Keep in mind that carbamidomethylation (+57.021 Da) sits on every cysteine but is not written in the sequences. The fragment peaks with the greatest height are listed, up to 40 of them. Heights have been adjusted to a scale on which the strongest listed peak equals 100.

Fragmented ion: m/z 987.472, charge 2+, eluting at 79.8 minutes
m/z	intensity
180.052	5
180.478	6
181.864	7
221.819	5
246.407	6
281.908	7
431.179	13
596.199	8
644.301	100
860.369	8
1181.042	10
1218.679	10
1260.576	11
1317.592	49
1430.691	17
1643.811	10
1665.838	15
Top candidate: ETEAILGTEAVTDPGGEER (probable, 90%)
Mods: none | Elemental formula: C81H132N22O35 | Cleavages seen: 6 of 18 | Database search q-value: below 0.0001 | Protein match: pre-rRNA 2'-O-ribose RNA methyltransferase FTSJ3 (Ftsj3, Q9DBE9) | Order taken from the database: E1-A4, T8-V11, T12-D13, P14-R19
Ion assignments:
y6	644.301
y8	860.369
y12	1260.576
y13	1317.592
y14	1430.691
b4	431.179

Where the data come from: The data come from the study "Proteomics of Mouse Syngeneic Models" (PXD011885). Taxon: Mus musculus. Sample details: strain: F9; tumor type: teratocarcinoma; extract: membrane-enriched fraction. Digest: trypsin. The mass spectrometer used was Q Exactive, with HCD as the fragmentation method.